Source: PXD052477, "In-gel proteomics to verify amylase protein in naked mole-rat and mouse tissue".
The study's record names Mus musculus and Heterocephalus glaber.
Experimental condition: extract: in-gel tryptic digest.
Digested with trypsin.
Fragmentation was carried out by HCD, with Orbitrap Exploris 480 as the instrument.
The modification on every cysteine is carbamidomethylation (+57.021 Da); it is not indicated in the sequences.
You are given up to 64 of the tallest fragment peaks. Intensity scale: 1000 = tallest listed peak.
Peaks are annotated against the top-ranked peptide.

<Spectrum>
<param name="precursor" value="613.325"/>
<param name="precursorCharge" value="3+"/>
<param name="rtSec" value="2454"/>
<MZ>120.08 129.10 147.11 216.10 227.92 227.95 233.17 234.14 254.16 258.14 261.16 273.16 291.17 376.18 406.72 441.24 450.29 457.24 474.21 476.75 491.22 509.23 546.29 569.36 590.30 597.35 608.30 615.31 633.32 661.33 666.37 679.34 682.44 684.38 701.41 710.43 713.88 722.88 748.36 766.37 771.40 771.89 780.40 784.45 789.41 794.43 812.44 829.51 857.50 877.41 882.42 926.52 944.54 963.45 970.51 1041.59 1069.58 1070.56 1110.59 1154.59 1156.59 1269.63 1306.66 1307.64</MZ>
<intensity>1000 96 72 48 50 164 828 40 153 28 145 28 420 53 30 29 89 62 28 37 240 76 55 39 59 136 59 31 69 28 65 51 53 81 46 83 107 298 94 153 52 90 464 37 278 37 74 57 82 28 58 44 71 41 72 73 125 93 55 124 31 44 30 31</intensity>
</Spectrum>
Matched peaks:
* 147.11 = y1 +K
* 234.14 = y2 +S
* 291.17 = y3 +G
* 509.23 = y4 +W(+31.99)
* 608.30 = y5 +V
* 679.34 = y6 +A
* 766.37 = y7 +S
* 789.41 = y14(2+)
* 261.16 = b2 +FL
* 710.43 = b6
* 857.50 = b7 +F
* 944.54 = b8 +S
* 129.10 = y1-H2O
* 273.16 = y3-H2O
* 491.22 = y4-H2O
* 590.30 = y5-H2O
* 661.33 = y6-H2O
* 748.36 = y7-H2O
* 877.41 = y8-NH3
* 963.45 = y9-H2O
* 1306.66 = y12-H2O
* 1307.64 = y12-NH3
* 780.40 = y14-H2O(2+)
* 926.52 = b8-H2O
* 233.17 = a2
* 682.44 = a6
* 829.51 = a7
* 216.10 = internal SQ
* 254.16 = internal PR
* 258.14 = internal SAV
* 597.35 = internal PRPVF
* 684.38 = internal PRPVFS
* 120.08 = immonium F
Match: FLPRPVFSQSAVW(+31.99)GSK
Certainty: highly likely
Backbone bonds with an ion: 11 of 15
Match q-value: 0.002
Protein match: Glutathione S-transferase (LOC101705794, A0AAX6PK27)
Protein positions: 205-220
Species: Heterocephalus glaber
Order not fixed by the main ion series: F1-L2, P3-V6